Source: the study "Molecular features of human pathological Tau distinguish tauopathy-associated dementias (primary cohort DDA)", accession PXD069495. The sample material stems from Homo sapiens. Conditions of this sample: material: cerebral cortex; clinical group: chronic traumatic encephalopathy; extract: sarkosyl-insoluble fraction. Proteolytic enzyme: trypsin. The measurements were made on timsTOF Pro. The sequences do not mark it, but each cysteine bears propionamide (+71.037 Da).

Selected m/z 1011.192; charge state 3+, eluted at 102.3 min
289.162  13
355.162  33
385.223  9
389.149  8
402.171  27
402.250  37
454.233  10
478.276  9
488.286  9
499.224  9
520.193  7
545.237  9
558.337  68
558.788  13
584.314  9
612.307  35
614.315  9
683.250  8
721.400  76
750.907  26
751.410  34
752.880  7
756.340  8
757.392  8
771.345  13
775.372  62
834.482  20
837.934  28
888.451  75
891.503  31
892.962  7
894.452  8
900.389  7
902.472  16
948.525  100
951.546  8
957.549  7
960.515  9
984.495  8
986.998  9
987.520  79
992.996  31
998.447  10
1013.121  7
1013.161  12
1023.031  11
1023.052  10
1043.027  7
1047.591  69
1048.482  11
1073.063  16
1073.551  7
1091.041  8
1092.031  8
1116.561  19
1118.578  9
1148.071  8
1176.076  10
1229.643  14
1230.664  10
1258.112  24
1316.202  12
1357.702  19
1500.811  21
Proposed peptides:
1) [+27.9949]-LMEPIYLVEIQCPEQVVGGIYGVLNR (prob. 85%)
Modifications: formylation on the N-terminus
Formula: C137H219N33O40S2
Source protein: Elongation factor 2 (EEF2, P13639)
Protein positions: 740-765
Protein's organism: Homo sapiens
Identified fragments: 289.162 [y2+], 402.250 [y3+], 558.337 [y5+], 721.400 [y6+], 834.482 [y7+], 891.503 [y8+], 948.525 [y9+], 1047.591 [y10+], 1500.811 [y14+], 750.907 [y14++], 837.934 [y15++], 1023.031 [y18++], 402.171 [b3+], 499.224 [b4+], 612.307 [b5+], 775.372 [b6+], 888.451 [b7+], 987.520 [b8+], 1116.561 [b9+], 1229.643 [b10+], 1357.702 [b11+], 385.223 [y3-NH3+], 892.962 [y16-H2O++], 584.314 [a5+], 355.162 [internal-PEQ], 545.237 [internal-EIQC], 751.410 [y14++ isotope]